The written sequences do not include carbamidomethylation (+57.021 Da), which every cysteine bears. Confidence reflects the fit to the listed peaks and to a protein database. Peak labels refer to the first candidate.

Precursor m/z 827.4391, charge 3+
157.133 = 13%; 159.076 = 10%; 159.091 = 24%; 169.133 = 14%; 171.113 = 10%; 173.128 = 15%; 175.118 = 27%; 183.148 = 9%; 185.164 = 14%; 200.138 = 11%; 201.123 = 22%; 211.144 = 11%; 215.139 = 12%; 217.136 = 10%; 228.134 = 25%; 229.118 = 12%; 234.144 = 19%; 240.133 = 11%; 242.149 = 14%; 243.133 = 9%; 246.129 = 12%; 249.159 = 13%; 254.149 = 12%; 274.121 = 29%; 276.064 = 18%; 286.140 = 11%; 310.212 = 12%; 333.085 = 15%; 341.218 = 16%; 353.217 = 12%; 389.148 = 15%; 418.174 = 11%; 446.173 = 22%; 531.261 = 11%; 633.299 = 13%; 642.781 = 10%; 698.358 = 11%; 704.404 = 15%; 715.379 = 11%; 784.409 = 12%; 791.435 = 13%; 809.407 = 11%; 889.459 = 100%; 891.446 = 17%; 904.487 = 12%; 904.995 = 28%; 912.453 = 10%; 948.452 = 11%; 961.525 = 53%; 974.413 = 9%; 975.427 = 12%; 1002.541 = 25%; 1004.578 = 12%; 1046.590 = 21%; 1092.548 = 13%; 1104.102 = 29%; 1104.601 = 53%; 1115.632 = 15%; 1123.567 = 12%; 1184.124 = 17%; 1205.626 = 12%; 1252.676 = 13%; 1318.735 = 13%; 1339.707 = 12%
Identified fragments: 234.144 (y2 +SK); 889.459 (y9); 1002.541 (y10 +I); 1115.632 (y11 +L); 1252.676 (y12 +H); 1339.707 (y13 +S); 791.435 (y15 2+ +LE); 904.995 (y17 2+ +NL); 961.525 (y18 2+ +L); 1046.590 (y20 2+ +GI); 1104.102 (y21 2+ +D); 1184.124 (y22 2+ +C); 274.121 (b2 +IC); 389.148 (b3 +D); 446.173 (b4 +G); 1123.567 (b10-H2O); 246.129 (a2); 418.174 (a4); 286.140 (int(DGI)); 310.212 (int(IPV)); 333.085 (int(CDG)); 341.218 (int(ILN)); 1104.601 (y21 2+ isotope)
Top hit: ICDGILNLLESHLIPVASTAESK
Assignment confidence: 0.99
PTMs: only the fixed ones
Formula: C108H182N28O36S
Mass error: -1.5 ppm

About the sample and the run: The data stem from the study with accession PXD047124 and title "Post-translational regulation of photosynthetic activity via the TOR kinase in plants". The specimen is from Nicotiana benthamiana. Experimental condition: material: leaf; treatment: biotin labelling; time: 2 h; extract: streptavidin enrichment of biotinylated proteins. Protein cleavage by trypsin. Acquisition: HCD on Q Exactive.